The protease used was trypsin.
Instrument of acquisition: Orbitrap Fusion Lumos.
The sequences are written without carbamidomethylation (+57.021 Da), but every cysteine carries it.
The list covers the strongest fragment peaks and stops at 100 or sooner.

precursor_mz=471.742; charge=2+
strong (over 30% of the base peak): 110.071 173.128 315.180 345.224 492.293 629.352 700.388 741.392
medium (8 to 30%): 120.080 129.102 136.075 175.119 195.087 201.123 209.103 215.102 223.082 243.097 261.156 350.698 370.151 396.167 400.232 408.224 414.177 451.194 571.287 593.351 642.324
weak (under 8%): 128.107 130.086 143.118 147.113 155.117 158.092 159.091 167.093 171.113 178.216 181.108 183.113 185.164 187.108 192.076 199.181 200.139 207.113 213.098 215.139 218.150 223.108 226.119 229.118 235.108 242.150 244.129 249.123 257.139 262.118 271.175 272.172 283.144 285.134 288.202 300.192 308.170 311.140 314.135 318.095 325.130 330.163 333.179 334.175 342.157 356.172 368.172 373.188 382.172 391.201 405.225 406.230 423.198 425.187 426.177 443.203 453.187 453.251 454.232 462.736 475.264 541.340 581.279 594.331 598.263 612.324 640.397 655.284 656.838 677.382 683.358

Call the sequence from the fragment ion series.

Precursor record: m/z 471.742 | charge 2+ | neutral mass 941.469 Da.

y series, read from the C-terminus, beginning at water plus a proton (19.018):
y1 175.119: +156.101 = R
y2 288.202: +113.083 = L/I
y3 345.224: +57.022 = G
y4 492.293: +147.069 = F
y5 629.352: +137.059 = H
y6 700.388: +71.036 = A
Step from the final y ion to the whole peptide (MH+): 242.09 = a gap (could be N + Q, in either order)

The b-ion series, read from the N-terminus, with a start of 1.007 (one proton):
b2 243.097: +242.090 = a gap (could be N + Q, in either order)
b3 314.135: +71.038 = A
b4 451.194: +137.059 = H
b5 598.263: +147.069 = F
b6 655.284: +57.021 = G
MH+ less water exceeds the last b ion by 269.18, corresponding to a gap (could be L/I + R, in either order)

Result: {242.090}AHFGLR, incomplete where a mass is shown. Mass does not tell L from I, so L stands for either.

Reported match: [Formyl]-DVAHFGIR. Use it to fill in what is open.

Gap 242.090 -> [Formyl]-DV (242.090)
Total: 941.472 Da calculated, 941.469 Da from the precursor.

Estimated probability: 0.85
Fragment assignments: 492.293: y4; 110.071: imm. H; 629.352: y5; 315.180: y5^2; 700.388: y6; 345.224: y3; 243.097: b2; 350.698: y6^2; 451.194: b4; 175.119: y1; 215.102: a2; 120.080: imm. F; 209.103: int AH; 400.232: y7^2; 143.118: int VA-28; 655.284: b6; 285.134: int HF; 423.198: a4; 171.113: int VA; 314.135: b3; 342.157: int HFG; 257.139: int HF-28; 475.264: y4-17; 158.092: y1-17; 181.108: int AH-28; 612.324: y5-17; 356.172: int AHF; 598.263: b5; 462.736: precursor-18^2; 308.170: int VAH; 271.175: y2-17; 288.202: y2; 683.358: y6-17